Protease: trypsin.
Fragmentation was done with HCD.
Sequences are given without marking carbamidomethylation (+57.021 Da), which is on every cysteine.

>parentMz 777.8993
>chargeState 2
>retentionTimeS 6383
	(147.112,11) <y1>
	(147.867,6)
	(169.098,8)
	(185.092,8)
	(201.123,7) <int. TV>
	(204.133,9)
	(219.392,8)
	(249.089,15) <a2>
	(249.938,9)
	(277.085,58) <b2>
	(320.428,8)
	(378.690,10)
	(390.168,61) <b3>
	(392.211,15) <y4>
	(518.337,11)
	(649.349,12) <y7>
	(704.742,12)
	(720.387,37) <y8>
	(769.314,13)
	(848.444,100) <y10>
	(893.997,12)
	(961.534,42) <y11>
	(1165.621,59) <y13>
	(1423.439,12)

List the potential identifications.
M(ox)EIGFLGAAGTVTGSK, 99%

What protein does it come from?
MBL fold metallo-hydrolase (B9G79_08930, A0A1Z3N8A2, Bdellovibrio bacteriovorus), residues 1 to 16.

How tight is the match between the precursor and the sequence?
The mass error is +5.2 ppm, as the calculated m/z is 777.8952.